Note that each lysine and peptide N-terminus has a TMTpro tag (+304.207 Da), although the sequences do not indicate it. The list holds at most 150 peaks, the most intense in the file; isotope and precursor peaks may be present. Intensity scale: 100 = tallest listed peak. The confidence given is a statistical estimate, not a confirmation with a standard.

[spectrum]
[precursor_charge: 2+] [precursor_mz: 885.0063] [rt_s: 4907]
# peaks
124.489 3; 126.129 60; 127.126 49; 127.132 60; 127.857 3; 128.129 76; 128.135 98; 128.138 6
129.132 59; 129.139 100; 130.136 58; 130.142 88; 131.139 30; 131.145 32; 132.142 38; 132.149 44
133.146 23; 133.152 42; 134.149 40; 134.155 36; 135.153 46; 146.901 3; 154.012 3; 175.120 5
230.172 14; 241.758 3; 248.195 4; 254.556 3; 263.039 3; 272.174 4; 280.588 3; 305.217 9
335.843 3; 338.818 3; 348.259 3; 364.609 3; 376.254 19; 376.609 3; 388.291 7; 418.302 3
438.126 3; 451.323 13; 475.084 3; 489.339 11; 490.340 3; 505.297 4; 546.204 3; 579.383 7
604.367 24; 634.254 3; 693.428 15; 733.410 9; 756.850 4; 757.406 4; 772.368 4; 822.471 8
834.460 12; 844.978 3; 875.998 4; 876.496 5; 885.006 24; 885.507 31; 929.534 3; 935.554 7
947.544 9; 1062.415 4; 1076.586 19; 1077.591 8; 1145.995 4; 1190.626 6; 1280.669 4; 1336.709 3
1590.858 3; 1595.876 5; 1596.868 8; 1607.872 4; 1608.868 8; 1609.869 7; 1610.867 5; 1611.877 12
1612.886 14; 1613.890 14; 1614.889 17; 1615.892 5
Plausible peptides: {"ALDETLENQK": "firm"}
PTMs: only the fixed ones; Matched intensity: 85%; Protein match: Utrophin (Utrn, E9Q6R7); Residues: 952-961
Matched peaks: 126.13 reporter, 127.13 reporter, 127.13 reporter, 128.13 reporter, 128.14 reporter, 128.14 reporter, 129.13 reporter, 129.14 reporter, 130.14 reporter, 130.14 reporter, 131.14 reporter, 131.15 reporter, 132.14 reporter, 132.15 reporter, 133.15 reporter, 133.15 reporter, 134.15 reporter, 134.16 reporter, 135.15 reporter, 305.22 tag ion, 348.26 a1, 376.25 b1, 451.32 y1, 489.34 b2, 490.34 b2 M+1, 579.38 y2, 604.37 b3, 693.43 y3, 733.41 b4, 822.47 y4, 834.46 b5, 876.00 precursor-H2O++, 876.50 precursor-NH3++, 885.01 precursor++, 885.51 precursor++ M+1, 929.53 b6-H2O, 935.55 y5, 947.54 b6, 1076.59 b7, 1077.59 b7 M+1, 1190.63 b8, 1280.67 y8

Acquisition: Source species: Mus musculus. Recorded for this sample: run type: fraction series; material: cerebellum; fraction: 54. Digestion protease: trypsin. Data were collected with HCD fragmentation on Orbitrap Exploris 480.